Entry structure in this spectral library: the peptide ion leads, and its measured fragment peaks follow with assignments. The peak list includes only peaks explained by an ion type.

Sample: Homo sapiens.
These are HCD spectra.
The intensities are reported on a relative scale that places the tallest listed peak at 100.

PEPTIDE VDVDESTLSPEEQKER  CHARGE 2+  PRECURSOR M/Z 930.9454
175.119 = 24 [y1]
187.108 = 7 [a2]
215.103 = 25 [b2]
245.077 = 13 [internal DE]
304.162 = 6 [y2]
314.172 = 6 [b3]
330.130 = 8 [internal DVD]
332.109 = 4 [internal DES]
344.146 = 10 [internal VDE]
429.199 = 13 [b4]
431.178 = 4 [internal VDES]
432.257 = 15 [y3]
459.172 = 16 [internal DVDE]
558.242 = 10 [b5]
560.317 = 8 [y4]
645.273 = 4 [b6]
652.329 = 6 [y11++]
689.357 = 10 [y5]
716.848 = 10 [y12++]
728.309 = 7 [b7-H2O]
746.320 = 4 [b7]
774.362 = 11 [y13++]
823.897 = 21 [y14++]
841.394 = 5 [b8-H2O]
859.401 = 4 [b8]
881.414 = 6 [y15++]
915.453 = 93 [y7]
921.943 = 15 [precursor-H2O++]
928.425 = 4 [b9-H2O]
1002.485 = 100 [y8]
1115.571 = 31 [y9]
1216.616 = 26 [y10]
1303.651 = 28 [y11]
1432.691 = 7 [y12]
1547.725 = 9 [y13]
Chance of being right: 0.99